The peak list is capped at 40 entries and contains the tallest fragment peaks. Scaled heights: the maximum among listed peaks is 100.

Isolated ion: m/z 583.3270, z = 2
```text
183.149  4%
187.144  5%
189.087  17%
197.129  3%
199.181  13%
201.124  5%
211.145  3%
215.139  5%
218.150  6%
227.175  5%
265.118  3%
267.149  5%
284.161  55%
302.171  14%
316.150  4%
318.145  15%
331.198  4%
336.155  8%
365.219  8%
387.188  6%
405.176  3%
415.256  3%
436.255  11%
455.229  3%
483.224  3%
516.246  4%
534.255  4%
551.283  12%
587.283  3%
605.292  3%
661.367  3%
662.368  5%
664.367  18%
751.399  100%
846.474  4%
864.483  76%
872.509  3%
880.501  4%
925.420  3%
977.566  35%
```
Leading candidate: STLLSLDAFAK
Posterior probability: 99%
Precursor mass error: +0.3 ppm | Intensity explained: 84% | Bonds covered: 8 of 10 | Protein match: ER-derived vesicles protein ERV46 (ERV46, P39727) | Residues: 4-14 | Residues whose order the peaks leave open: S1-T2, A10-K11
Fragment ions:
```text
183.149  4% [?]
187.144  5% [TL-CO internal]
189.087  17% [b2]
197.129  3% [TL-H2O internal]
199.181  13% [LL-CO internal]
201.124  5% [y2-NH3]
211.145  3% [?]
215.139  5% [TL internal]
218.150  6% [y2]
227.175  5% [LL internal]
265.118  3% [?]
267.149  5% [?]
284.161  55% [b3-H2O]
302.171  14% [b3]
316.150  4% [SLD internal]
318.145  15% [?]
331.198  4% [?]
336.155  8% [?]
365.219  8% [y3]
387.188  6% [SLDA internal]
405.176  3% [DAFA internal]
415.256  3% [b4]
436.255  11% [y4]
455.229  3% [?]
483.224  3% [?]
516.246  4% [?]
534.255  4% [y5-NH3]
551.283  12% [y5]
587.283  3% [?]
605.292  3% [?]
661.367  3% [?]
662.368  5% [?]
664.367  18% [y6]
751.399  100% [y7]
846.474  4% [y8-H2O]
864.483  76% [y8]
872.509  3% [?]
880.501  4% [?]
925.420  3% [?]
977.566  35% [y9]
```

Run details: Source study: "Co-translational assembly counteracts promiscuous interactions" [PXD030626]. The sample originates from Saccharomyces cerevisiae. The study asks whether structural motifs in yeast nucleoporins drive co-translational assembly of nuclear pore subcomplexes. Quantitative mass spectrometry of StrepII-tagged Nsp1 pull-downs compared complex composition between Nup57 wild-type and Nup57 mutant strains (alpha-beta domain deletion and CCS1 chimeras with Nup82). Sample details: material: affinity pull-down eluate. The protease used was trypsin. The mass spectrometer was Orbitrap Fusion Lumos. Note that fragments of known charge are reported as if singly charged.